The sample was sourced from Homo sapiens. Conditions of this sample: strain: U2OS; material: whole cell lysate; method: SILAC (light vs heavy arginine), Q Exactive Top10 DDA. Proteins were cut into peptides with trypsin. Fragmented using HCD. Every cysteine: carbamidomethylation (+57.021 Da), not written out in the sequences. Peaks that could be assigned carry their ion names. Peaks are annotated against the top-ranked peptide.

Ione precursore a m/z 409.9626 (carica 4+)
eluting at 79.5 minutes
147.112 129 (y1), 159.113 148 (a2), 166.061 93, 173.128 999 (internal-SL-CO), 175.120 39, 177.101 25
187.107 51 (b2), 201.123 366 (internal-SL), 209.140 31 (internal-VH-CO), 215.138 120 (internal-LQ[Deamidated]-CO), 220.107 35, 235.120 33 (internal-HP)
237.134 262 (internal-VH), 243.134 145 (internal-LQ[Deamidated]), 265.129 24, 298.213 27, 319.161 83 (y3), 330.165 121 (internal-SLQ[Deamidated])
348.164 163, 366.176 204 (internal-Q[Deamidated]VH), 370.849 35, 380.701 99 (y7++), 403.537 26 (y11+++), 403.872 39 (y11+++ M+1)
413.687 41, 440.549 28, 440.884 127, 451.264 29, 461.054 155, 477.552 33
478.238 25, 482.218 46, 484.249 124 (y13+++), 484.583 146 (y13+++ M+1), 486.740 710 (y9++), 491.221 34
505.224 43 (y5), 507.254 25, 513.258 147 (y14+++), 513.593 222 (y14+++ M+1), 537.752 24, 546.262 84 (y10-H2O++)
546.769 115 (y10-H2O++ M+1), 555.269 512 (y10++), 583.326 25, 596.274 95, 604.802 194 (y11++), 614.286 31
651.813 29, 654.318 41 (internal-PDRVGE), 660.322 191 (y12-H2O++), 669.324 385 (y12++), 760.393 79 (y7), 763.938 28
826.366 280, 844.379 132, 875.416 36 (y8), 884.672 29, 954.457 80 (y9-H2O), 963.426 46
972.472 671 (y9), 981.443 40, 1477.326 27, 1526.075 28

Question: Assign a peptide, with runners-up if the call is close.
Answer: VSLQ[Deamidated]VHPDRVGEGDK 0.99

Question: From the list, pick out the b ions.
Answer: b2.

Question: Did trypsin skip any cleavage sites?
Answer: Cleavage did not occur after R9; the total is 1.